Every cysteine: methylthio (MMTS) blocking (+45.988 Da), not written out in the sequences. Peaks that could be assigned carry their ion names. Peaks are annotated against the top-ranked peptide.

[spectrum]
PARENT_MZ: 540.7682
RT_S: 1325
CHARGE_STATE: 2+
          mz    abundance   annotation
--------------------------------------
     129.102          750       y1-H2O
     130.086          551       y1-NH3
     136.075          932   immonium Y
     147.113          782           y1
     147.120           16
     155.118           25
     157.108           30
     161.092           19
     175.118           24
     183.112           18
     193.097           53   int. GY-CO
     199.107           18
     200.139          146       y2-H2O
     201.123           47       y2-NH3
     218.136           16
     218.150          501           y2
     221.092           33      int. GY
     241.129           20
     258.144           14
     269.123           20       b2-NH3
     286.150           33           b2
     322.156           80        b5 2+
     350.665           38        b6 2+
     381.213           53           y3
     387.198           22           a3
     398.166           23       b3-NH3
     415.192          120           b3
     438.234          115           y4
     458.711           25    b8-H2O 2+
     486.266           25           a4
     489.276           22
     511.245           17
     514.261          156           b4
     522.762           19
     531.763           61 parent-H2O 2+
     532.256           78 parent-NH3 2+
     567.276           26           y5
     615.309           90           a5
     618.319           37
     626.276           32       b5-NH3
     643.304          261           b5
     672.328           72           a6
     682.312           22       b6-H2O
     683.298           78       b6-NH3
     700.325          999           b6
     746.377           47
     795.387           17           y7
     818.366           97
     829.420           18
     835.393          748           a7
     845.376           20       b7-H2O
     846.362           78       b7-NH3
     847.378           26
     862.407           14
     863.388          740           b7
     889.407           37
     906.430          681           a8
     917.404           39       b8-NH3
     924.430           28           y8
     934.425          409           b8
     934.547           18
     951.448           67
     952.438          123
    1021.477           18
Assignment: REEVEGYAK
Match probability: 99%
Also possible: -
Error: -2.7 ppm
Matched intensity: 92%
Bond coverage: 8 of 8
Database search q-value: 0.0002
From protein: Serine hydroxymethyltransferase (AXG93_3384s1220, A0A176WEH5)
Organism: Marchantia polymorpha
Specificity: one end was not made by the enzyme
Stretches of unproven order: none

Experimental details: The sample under study is from Marchantia polymorpha. For digestion, trypsin was used. The fragmentation method was HCD, and the measurements were made on Orbitrap Exploris 480.